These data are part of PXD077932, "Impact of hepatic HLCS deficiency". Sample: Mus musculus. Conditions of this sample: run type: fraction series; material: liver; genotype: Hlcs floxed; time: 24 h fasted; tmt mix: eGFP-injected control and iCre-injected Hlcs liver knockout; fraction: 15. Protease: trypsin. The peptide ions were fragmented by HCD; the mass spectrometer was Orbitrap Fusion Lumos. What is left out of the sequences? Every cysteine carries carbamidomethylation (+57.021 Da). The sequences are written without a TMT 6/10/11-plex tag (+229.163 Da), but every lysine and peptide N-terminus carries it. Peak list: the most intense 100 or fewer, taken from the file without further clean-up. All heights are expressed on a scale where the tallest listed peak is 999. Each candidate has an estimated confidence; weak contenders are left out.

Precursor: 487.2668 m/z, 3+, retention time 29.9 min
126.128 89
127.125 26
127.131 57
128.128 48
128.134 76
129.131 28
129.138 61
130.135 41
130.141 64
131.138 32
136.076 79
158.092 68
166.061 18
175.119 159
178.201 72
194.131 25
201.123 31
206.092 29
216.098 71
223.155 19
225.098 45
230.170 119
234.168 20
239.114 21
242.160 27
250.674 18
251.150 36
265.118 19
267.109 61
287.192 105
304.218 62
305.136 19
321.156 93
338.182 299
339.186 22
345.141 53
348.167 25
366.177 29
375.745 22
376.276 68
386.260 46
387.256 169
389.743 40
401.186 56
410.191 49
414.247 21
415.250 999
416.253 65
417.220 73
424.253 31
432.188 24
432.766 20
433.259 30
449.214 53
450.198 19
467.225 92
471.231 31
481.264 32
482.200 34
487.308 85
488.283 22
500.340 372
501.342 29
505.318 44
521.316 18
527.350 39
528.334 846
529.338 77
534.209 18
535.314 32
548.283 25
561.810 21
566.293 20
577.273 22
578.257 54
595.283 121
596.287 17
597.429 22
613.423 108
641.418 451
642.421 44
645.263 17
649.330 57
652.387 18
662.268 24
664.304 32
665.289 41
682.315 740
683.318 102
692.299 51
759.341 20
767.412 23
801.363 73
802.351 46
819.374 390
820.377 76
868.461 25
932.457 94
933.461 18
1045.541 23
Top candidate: GQILHSQEYR (prob. 0.99)
Elemental formula: C61[13C]4H103N18[15N]O19; Monoisotopic mass: 1458.7782 Da; Share of listed intensity explained: 84%; Bond coverage: 9 of 9; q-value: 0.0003; Measured neutral mass: 1458.779 Da; Residues whose order the peaks leave open: none
Matched peaks:
126.13  reporter
127.13  reporter
127.13  reporter
128.13  reporter
128.13  reporter
129.13  reporter
129.14  reporter
130.14  reporter
130.14  reporter
131.14  reporter
136.08  imm. Y
158.09  y1-NH3+
175.12  y1+
216.10  internal SQ
223.16  internal LH-CO
225.10  internal HS
230.17  whole tag
251.15  internal LH
287.19  b1+
321.16  y2-NH3+
338.18  y2+
339.19  y2+ isotope
345.14  internal SQE
387.26  a2+
389.74  b5++
401.19  y6-H2O++
410.19  y6++
415.25  b2+
416.25  b2+ isotope
424.25  b6-H2O++
433.26  b6++
449.21  y3-H2O+
450.20  y3-NH3+
467.23  y3+
481.26  p-H2O+++
482.20  internal HSQE
500.34  a3+
501.34  a3+ isotope
528.33  b3+
529.34  b3+ isotope
561.81  b8++
577.27  y4-H2O+
578.26  y4-NH3+
595.28  y4+
596.29  y4+ isotope
613.42  a4+
641.42  b4+
642.42  b4+ isotope
664.30  y5-H2O+
665.29  y5-NH3+
682.32  y5+
683.32  y5+ isotope
801.36  y6-H2O+
802.35  y6-NH3+
819.37  y6+
820.38  y6+ isotope
932.46  y7+
933.46  y7+ isotope
1045.54  y8+